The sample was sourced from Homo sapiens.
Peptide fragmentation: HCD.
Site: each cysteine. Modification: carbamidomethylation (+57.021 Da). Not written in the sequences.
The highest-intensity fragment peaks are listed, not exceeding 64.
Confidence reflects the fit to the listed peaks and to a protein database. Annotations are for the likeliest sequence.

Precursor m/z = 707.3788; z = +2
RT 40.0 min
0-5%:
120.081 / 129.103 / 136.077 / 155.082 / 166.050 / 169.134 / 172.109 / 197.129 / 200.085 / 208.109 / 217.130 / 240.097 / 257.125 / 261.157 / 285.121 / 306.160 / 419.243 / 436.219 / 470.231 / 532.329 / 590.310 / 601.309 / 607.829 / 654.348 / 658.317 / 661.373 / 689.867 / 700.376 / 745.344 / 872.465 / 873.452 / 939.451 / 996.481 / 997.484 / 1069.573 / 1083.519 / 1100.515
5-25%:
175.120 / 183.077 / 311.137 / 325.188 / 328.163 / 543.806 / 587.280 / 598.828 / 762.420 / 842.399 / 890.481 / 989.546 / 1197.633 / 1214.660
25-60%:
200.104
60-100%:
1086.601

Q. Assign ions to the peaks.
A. 169.134 is int PV-CO; 172.109 is a2; 175.120 is y1; 183.077 is b2-NH3; 197.129 is int PV; 200.104 is b2; 257.125 is int QQ; 306.160 is y2; 311.137 is b3-NH3; 325.188 is int QPV; 328.163 is b3; 419.243 is y3; 532.329 is y4; 543.806 is y9(2+); 598.828 is y10-H2O(2+); 607.829 is y10(2+); 661.373 is y5; 762.420 is y6; 872.465 is y7-H2O; 873.452 is y7-NH3; 890.481 is y7; 989.546 is y8; 1069.573 is y9-NH3; 1086.601 is y9; 1197.633 is y10-NH3; 1214.660 is y10

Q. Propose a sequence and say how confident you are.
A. AQQPVQTELLMR
Confidence: near certain, 99%

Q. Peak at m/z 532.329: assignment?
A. The ion at m/z 532.329 is y4, corresponding to the last 4 residues (LLMR), charge 1+.

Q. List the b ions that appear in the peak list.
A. b2 and b3.